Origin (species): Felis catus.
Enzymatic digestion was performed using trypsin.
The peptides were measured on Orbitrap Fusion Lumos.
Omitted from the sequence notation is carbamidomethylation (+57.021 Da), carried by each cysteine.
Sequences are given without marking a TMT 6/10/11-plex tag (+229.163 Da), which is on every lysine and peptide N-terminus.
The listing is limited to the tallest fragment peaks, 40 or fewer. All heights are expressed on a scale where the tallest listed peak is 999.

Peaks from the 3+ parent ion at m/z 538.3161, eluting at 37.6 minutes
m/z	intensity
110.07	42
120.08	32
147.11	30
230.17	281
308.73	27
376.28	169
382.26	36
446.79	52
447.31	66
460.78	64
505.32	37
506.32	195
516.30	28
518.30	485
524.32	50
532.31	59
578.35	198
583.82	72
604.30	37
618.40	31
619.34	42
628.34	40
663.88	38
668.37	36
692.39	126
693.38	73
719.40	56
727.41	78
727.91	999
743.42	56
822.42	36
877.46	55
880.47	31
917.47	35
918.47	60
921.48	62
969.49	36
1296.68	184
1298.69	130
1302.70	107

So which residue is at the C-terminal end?
Residue: lysine (K).

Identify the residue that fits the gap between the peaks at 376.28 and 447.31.
Subtraction gives 71.03, which matches the residue mass of alanine (A) (71.04).

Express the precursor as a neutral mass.
By the relation M = (m/z − 1.00728) × 3, M is 1611.926 Da.

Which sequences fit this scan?
GKFEDMAK, probability 0.99

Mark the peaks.
- immonium F, 120.08
- cleaved tag, 230.17
- y1, 376.28
- y2, 447.31
- b4++, 460.78
- b5++, 518.30
- p-H2O+++, 532.31
- y3, 578.35
- b6++, 583.82
- b7++, 619.34
- y7++, 663.88
- y4, 693.38
- y5, 822.42
- y6, 969.49

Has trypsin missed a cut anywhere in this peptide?
1 altogether: after K2.

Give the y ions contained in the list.
y1, y2, y3, y4, y5, y6 and y7.

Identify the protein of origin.
HMG box domain-containing protein (HMGB1, A0ABI7ZXN5), residues 58 to 65 (shared; other genes: 1).

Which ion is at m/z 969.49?
For m/z 969.49, the assignment is y6: the last 6 residues (FEDMAK), charge 1+.